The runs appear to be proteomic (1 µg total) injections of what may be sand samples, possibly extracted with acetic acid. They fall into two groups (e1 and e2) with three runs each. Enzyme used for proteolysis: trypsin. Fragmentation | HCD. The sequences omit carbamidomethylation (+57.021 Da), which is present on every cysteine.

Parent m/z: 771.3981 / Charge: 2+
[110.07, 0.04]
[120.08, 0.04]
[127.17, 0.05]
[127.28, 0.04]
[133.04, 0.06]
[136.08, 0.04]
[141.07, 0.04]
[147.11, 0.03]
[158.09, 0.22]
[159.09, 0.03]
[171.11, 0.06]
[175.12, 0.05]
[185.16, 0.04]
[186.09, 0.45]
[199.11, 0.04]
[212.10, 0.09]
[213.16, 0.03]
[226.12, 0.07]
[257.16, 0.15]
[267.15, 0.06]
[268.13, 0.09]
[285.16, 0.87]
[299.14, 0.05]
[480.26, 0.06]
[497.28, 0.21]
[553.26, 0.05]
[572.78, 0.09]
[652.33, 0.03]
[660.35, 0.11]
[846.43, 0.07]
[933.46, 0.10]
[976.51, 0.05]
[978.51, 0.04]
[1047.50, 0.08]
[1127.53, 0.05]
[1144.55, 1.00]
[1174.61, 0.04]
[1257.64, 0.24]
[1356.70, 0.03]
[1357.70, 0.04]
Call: NAVLPNSWYPAGPR
Est. probability: 0.99
Mods: none
Formula: C71H104N20O19
Calculated mass: 1540.7787 Da
Intensity explained: 89%
Observed mass: 1540.782 Da
Order taken from the database: N1-A2, P10-P13
Explained peaks: 136.08 immonium Y | 158.09 a2+ | 159.09 immonium W | 171.11 int. AV | 175.12 y1+ | 185.16 int. VL-CO | 186.09 b2+ | 212.10 int. PN | 213.16 int. VL | 226.12 int. PAG | 257.16 a3+ | 267.15 b3-H2O+ | 268.13 b3-NH3+ | 285.16 b3+ | 299.14 int. PNS | 480.26 y5-NH3+ | 497.28 y5+ | 572.78 y10++ | 660.35 y6+ | 846.43 y7+ | 933.46 y8+ | 1047.50 y9+ | 1127.53 y10-NH3+ | 1144.55 y10+ | 1257.64 y11+ | 1356.70 y12+ | 1357.70 y12+ isotope